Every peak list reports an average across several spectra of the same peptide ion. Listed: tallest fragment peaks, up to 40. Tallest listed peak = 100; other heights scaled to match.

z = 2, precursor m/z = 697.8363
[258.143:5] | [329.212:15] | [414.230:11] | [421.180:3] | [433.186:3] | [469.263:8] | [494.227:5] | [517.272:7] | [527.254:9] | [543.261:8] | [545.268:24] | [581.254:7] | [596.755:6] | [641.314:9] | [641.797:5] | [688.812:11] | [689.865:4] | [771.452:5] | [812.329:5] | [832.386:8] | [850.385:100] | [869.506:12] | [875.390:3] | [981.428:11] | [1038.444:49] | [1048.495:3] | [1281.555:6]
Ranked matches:
1) LSGVGMPATSSMEK [confident, 99%]
Molecular formula: C57H99N15O21S2; Explained intensity: 75%; Cleavages seen: 7 of 13; Order not shown by the fragments: S2-G3, P7-T9, S11-K14
Assignments: 258.143 [b3] | 414.230 [b5] | 494.227 [y4] | 517.272 [a6] | 527.254 [b6-18] | 545.268 [b6] | 581.254 [y5] | 688.812 [precursor-18^2+] | 832.386 [y8-18] | 850.385 [y8] | 981.428 [y9] | 1038.444 [y10] | 1281.555 [y13]

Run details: The origin of the sample is Zea mays. The technique used to fragment the peptides was CID.